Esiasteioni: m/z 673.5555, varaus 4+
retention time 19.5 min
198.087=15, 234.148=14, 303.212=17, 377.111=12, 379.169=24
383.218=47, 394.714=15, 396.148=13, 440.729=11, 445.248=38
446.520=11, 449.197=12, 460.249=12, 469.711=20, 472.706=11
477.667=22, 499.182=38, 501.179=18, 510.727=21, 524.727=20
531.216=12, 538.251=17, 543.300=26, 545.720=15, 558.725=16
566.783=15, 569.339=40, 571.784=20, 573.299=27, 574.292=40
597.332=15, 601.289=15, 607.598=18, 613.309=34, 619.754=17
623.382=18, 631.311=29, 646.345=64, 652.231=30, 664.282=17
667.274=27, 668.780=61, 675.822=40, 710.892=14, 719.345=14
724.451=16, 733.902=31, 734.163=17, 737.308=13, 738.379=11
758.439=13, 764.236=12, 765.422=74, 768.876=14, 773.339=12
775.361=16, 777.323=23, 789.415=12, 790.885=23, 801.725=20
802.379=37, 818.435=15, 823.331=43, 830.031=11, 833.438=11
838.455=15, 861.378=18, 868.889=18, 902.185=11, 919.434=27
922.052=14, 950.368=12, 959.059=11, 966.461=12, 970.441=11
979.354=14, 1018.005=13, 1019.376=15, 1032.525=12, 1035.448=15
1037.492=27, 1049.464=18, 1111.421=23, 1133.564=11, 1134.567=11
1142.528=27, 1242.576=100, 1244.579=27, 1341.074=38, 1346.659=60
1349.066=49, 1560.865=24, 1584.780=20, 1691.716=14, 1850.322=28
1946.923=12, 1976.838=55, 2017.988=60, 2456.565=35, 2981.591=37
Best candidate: C[Carbamidomethyl]QPSGHWEEPQITC[Carbamidomethyl]TDPTTYKR
Posterior probability: 90%
Competing matches: none
Molecular formula: C114H171N33O39S2 | Calculated monoisotopic mass: 2690.1853 Da | Share of listed intensity explained: 16% | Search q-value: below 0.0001 | Organism: Homo sapiens | Order not fixed by the main ion series: C1-H6, W7-E9, P10-Q11, T13-T15, P17-Y20, K21-R22
Labelled peaks:
m/z 303.212: y2
m/z 383.218: y6²⁺
m/z 440.729: y7²⁺
m/z 667.274: b6
m/z 668.780: b11²⁺
m/z 765.422: y6
m/z 790.885: y13²⁺
m/z 1111.421: b9
m/z 1242.576: y10

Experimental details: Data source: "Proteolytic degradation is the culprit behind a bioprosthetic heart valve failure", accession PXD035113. Sample source (organism): Homo sapiens. Leaflet tissue homogenised in T-PER with protease inhibitors, acetone precipitation, urea, DTT/iodoacetamide, trypsin digestion, C18 ZipTip desalting; nanoUHPLC C18 (Bruker Fifteen column), timsTOF Pro DDA-PASEF, positive mode. Protease: trypsin.